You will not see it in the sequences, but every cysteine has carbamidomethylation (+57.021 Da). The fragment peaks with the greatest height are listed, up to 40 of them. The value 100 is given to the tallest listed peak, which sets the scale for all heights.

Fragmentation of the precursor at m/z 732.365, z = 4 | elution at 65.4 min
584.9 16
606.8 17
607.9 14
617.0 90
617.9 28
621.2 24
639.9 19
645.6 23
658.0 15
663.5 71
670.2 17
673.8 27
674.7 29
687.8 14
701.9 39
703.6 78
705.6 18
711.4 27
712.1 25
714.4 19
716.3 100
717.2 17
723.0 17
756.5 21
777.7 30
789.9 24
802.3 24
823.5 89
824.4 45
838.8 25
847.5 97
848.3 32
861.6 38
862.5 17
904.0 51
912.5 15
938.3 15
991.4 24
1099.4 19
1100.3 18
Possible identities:
  DTQLHLDDALRGQDDLKEQLAM[+15.9949]VER as its M+1 isotope | low, 40%
Observed mass: 2925.431 Da (M+1 peak)
Marked peaks: 617.0: y10^2, 621.2: y5, 663.5: y17^3, 701.9: y18^3, 789.9: b14^2, 823.5: y21^3 or b7, 847.5: b15^2, 904.0: b16^2 or y23^3, 938.3: b8, 991.4: y8

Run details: Digestion protease: trypsin. Fragmentation type: CID. Fragments were measured at unit resolution, so match them within 0.5 m/z.